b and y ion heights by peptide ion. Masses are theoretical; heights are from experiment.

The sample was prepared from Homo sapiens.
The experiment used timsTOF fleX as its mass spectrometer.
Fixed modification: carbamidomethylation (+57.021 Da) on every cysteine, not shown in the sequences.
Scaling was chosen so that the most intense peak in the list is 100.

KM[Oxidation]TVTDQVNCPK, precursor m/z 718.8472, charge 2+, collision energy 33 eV
276.138 (rel. int. 33.3) (b2+)
476.254 (rel. int. 43.8) (b4+)
518.239 (rel. int. 59.7) (y4+)
577.301 (rel. int. 40.3) (b5+)
692.328 (rel. int. 58.3) (b6+)
745.366 (rel. int. 66.7) (y6+)
860.393 (rel. int. 49.3) (y7+)
919.455 (rel. int. 53.5) (b8+)
961.441 (rel. int. 100.0) (y8+)
1033.498 (rel. int. 11.1) (b9+)
1161.557 (rel. int. 33.3) (y10+)

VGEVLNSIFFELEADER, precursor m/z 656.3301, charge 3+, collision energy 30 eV
304.162 (rel. int. 46.5) (y2+)
310.138 (rel. int. 44.6) (y5++)
385.208 (rel. int. 43.6) (b4+)
419.188 (rel. int. 45.6) (y3+)
431.201 (rel. int. 47.5) (y7++)
490.226 (rel. int. 62.4) (y4+)
498.292 (rel. int. 14.9) (b5+)
504.735 (rel. int. 50.0) (y8++)
578.269 (rel. int. 55.5) (y9++)
612.335 (rel. int. 35.6) (b6+)
619.268 (rel. int. 100.0) (y5+)
699.367 (rel. int. 46.5) (b7+)
732.352 (rel. int. 83.2) (y6+)
735.349 (rel. int. 30.7) (y12++)
812.451 (rel. int. 23.8) (b8+)
861.395 (rel. int. 74.8) (y7+)
934.457 (rel. int. 28.2) (y16++)
959.520 (rel. int. 41.6) (b9+)
1008.463 (rel. int. 34.2) (y8+)
1106.588 (rel. int. 4.9) (b10+)
1155.532 (rel. int. 86.1) (y9+)
1235.631 (rel. int. 34.6) (b11+)
1268.616 (rel. int. 26.7) (y10+)

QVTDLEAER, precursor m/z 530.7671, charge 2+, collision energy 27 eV
304.162 (rel. int. 34.6) (y2+)
329.182 (rel. int. 38.9) (b3+)
375.199 (rel. int. 52.1) (y3+)
444.209 (rel. int. 38.4) (b4+)
504.241 (rel. int. 29.9) (y4+)
617.325 (rel. int. 100.0) (y5+)
732.352 (rel. int. 71.6) (y6+)
757.373 (rel. int. 32.7) (b7+)
833.400 (rel. int. 91.5) (y7+)
932.468 (rel. int. 28.9) (y8+)

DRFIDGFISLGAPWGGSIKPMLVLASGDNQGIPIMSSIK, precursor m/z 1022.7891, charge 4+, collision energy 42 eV
260.197 (rel. int. 38.5) (y2+)
347.229 (rel. int. 52.8) (y3+)
426.206 (rel. int. 64.7) (b7++)
434.261 (rel. int. 24.6) (y4+)
532.288 (rel. int. 10.7) (b4+)
537.305 (rel. int. 36.9) (y10++)
565.301 (rel. int. 22.6) (y5+)
582.806 (rel. int. 30.6) (b10++)
594.326 (rel. int. 38.9) (y11++)
611.317 (rel. int. 42.8) (b11++)
646.835 (rel. int. 34.1) (b12++)
647.315 (rel. int. 34.1) (b5+)
678.385 (rel. int. 36.9) (y6+)
680.350 (rel. int. 22.6) (y13++)
695.362 (rel. int. 19.0) (b13++)
704.336 (rel. int. 27.4) (b6+)
723.867 (rel. int. 31.7) (y14++)
759.385 (rel. int. 36.9) (y15++)
775.438 (rel. int. 100.0) (y7+)
816.912 (rel. int. 21.8) (b15++)
851.405 (rel. int. 19.4) (b7+)
888.522 (rel. int. 25.4) (y8+)
945.481 (rel. int. 18.7) (b18++)
945.544 (rel. int. 23.0) (y9+)
964.489 (rel. int. 10.3) (b8+)
1051.521 (rel. int. 9.9) (b9+)
1073.602 (rel. int. 17.9) (y10+)
1123.575 (rel. int. 25.0) (b21++)
1180.117 (rel. int. 34.5) (b22++)
1187.645 (rel. int. 17.9) (y11+)
1229.651 (rel. int. 22.6) (b23++)
1286.193 (rel. int. 27.4) (b24++)
1292.663 (rel. int. 32.5) (b12+)
1321.712 (rel. int. 25.4) (b25++)
1359.694 (rel. int. 13.9) (y13+)
1398.743 (rel. int. 4.0) (y27++)

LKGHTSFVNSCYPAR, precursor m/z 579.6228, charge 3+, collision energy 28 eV
343.209 (rel. int. 61.8) (y3+)
377.171 (rel. int. 31.8) (y6++)
436.267 (rel. int. 40.8) (b4+)
492.767 (rel. int. 100.0) (b9++)
506.272 (rel. int. 58.6) (y4+)
536.283 (rel. int. 58.0) (b10++)
537.314 (rel. int. 41.4) (b5+)
616.298 (rel. int. 59.9) (b11++)
666.303 (rel. int. 91.1) (y5+)
748.341 (rel. int. 45.2) (y13++)
753.335 (rel. int. 67.5) (y6+)
771.415 (rel. int. 65.0) (b7+)
867.378 (rel. int. 41.4) (y7+)
870.483 (rel. int. 26.8) (b8+)
984.526 (rel. int. 31.2) (b9+)
1071.558 (rel. int. 6.4) (b10+)
1301.594 (rel. int. 9.6) (y11+)

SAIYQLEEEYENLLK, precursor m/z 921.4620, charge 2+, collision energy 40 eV
373.281 (rel. int. 84.5) (y3+)
563.282 (rel. int. 100.0) (b5+)
616.366 (rel. int. 97.6) (y5+)
676.366 (rel. int. 85.7) (b6+)
779.430 (rel. int. 15.5) (y6+)
805.409 (rel. int. 36.9) (b7+)
908.472 (rel. int. 26.2) (y7+)
934.452 (rel. int. 16.7) (b8+)
1037.515 (rel. int. 53.6) (y8+)
1166.558 (rel. int. 61.9) (y9+)
1407.700 (rel. int. 45.2) (y11+)

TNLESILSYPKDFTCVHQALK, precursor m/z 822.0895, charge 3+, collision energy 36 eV
329.182 (rel. int. 50.0) (b3+)
331.234 (rel. int. 64.3) (y3+)
458.225 (rel. int. 73.0) (b4+)
459.293 (rel. int. 53.2) (y4+)
545.257 (rel. int. 76.2) (b5+)
658.341 (rel. int. 58.7) (b6+)
695.420 (rel. int. 81.0) (y6+)
722.374 (rel. int. 38.1) (y12++)
771.425 (rel. int. 56.3) (b7+)
803.906 (rel. int. 64.3) (y13++)
805.409 (rel. int. 76.2) (b14++)
847.422 (rel. int. 68.3) (y14++)
855.451 (rel. int. 58.7) (y7+)
903.964 (rel. int. 66.7) (y15++)
956.498 (rel. int. 47.6) (y8+)
960.506 (rel. int. 70.7) (y16++)
1003.488 (rel. int. 81.0) (b17++)
1004.022 (rel. int. 100.0) (y17++)
1068.543 (rel. int. 7.9) (y18++)
1125.085 (rel. int. 79.3) (y19++)
1609.811 (rel. int. 64.3) (b14+)

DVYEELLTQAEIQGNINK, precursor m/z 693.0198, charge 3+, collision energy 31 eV
374.240 (rel. int. 50.3) (y3+)
545.304 (rel. int. 60.6) (y5+)
557.796 (rel. int. 8.0) (y10++)
636.251 (rel. int. 40.9) (b5+)
664.862 (rel. int. 43.1) (y12++)
673.363 (rel. int. 43.8) (y6+)
749.335 (rel. int. 44.5) (b6+)
785.925 (rel. int. 62.1) (y14++)
786.447 (rel. int. 81.0) (y7+)
862.419 (rel. int. 31.4) (b7+)
915.489 (rel. int. 21.2) (y8+)
963.467 (rel. int. 100.0) (b8+)
981.513 (rel. int. 51.8) (y17++)
986.527 (rel. int. 38.0) (y9+)
1091.526 (rel. int. 42.3) (b9+)
1114.585 (rel. int. 60.6) (y10+)
1162.563 (rel. int. 35.8) (b10+)
1291.605 (rel. int. 20.4) (b11+)
1328.717 (rel. int. 18.2) (y12+)